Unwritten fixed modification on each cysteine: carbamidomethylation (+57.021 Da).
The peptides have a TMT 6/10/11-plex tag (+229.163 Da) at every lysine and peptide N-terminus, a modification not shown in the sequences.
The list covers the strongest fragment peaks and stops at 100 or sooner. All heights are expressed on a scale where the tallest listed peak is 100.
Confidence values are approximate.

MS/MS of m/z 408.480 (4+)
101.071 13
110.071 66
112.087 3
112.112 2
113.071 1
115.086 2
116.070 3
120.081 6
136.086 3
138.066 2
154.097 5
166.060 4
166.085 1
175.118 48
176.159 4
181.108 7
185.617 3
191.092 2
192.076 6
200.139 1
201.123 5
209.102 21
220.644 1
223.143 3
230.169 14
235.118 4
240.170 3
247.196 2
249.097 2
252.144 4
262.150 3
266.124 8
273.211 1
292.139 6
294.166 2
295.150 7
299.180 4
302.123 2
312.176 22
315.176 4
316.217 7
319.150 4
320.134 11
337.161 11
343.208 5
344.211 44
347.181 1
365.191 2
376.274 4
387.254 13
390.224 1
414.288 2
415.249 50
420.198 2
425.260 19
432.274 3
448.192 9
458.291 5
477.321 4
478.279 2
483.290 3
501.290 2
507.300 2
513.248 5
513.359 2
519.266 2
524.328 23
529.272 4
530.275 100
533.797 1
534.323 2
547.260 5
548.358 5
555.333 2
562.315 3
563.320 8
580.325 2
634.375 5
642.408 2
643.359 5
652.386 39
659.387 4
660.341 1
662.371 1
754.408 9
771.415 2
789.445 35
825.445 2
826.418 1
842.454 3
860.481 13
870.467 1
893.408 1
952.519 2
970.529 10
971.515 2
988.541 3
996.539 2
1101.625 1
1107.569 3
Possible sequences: {"NADIQAHQVIHR": "secure, 99%"}
Share of listed intensity explained: 73%; Backbone bonds with an ion: 11 of 11; Source protein: Lipoxygenase domain-containing protein (NEMVEDRAFT_v1g145353, A7T4A3); Position in protein: 133-144; Protein's organism: Nematostella vectensis; Measured neutral mass: 1629.891 Da; Residues the ladder does not order: none
Peaks accounted for:
  101.07 imm Q
  110.07 imm H
  112.09 imm R-17
  175.12 y1
  181.11 AH-28 internal
  209.10 AH internal
  230.17 intact tag
  266.12 HQ internal
  294.17 y2-18
  295.15 y2-17
  312.18 y2
  316.22 a1
  337.16 QAH internal
  344.21 b1
  365.19 HQV internal
  387.25 a2
  415.25 b2
  425.26 y3
  507.30 y4-17
  513.25 b3-17
  524.33 y4
  530.28 b3
  643.36 b4
  652.39 y5
  771.42 b5
  789.45 y6
  842.45 b6
  860.48 y7
  971.52 y8-17
  988.54 y8
  1101.63 y9
  1107.57 b8

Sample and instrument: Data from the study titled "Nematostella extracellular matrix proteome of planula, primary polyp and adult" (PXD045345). The specimen is from Nematostella vectensis. The proteins had been digested by trypsin. Data acquired on Q Exactive.